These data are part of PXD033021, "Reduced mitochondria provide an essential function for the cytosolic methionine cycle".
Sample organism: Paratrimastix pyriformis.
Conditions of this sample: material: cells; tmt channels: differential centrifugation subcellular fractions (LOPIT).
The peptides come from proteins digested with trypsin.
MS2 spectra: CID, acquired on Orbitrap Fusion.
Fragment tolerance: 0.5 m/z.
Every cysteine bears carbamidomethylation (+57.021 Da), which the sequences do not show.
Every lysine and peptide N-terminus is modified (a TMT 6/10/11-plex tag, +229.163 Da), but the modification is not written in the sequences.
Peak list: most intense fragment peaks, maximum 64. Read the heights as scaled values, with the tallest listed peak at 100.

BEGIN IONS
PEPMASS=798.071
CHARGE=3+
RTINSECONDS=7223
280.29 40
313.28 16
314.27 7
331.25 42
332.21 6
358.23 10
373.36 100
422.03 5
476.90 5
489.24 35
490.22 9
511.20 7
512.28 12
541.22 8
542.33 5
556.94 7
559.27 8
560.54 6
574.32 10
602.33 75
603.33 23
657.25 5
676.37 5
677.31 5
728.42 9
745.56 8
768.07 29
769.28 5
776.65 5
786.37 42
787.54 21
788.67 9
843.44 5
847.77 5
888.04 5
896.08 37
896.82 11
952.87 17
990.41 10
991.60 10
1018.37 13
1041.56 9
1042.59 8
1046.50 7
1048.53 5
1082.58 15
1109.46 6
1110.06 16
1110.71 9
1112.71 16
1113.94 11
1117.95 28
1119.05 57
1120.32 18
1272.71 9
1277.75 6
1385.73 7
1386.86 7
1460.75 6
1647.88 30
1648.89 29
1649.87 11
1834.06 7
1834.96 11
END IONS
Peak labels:
m/z 331.25: y2 +RR
m/z 559.27: y4 +LD
m/z 280.29: y4^2+
m/z 745.56: y6 +AD
m/z 373.36: y6^2+
m/z 1120.32: y9 +IFD
m/z 676.37: y11^2+ +AC
m/z 847.77: y15^2+
m/z 896.08: y16^2+ +P
m/z 952.87: y17^2+ +L
m/z 1018.37: y18^2+ +M
m/z 358.23: b2 +GA
m/z 489.24: b3 +M
m/z 602.33: b4 +L
m/z 786.37: b6 +PS
m/z 1041.56: b9 +PSA
m/z 1112.71: b10 +A
m/z 556.94: b10^2+
m/z 1272.71: b11 +C
m/z 1385.73: b12 +I
m/z 1647.88: b14 +FD
m/z 1834.06: b16 +AD
m/z 1109.46: b19^2+ +LDR
m/z 313.28: y2-H2O
m/z 541.22: y4-H2O
m/z 657.25: y5-NH3
m/z 728.42: y6-NH3
m/z 843.44: y7-NH3
m/z 990.41: y8-NH3
m/z 574.32: a4
m/z 490.22: b3 isotope
m/z 603.33: b4 isotope
m/z 787.54: b6 isotope
m/z 1386.86: b12 isotope
m/z 1648.89: b14 isotope
Interpretation: GAMLPSPSAACIFDADLDRR
Confidence: 99%
Modifications: only the fixed ones; Molecular formula: C99[13C]4H167N28[15N]O32S2; Calculated mass: 2391.1878 Da; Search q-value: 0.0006; Protein: Divalent Anion:Na+ Symporter (PAPYR_5273, A0ABQ8UK20); Position in protein: 185-204; Observed mass: 2391.191 Da; Stretches of unproven order: G1-A2, P7-A9, F13-D14, A15-D16, L17-D18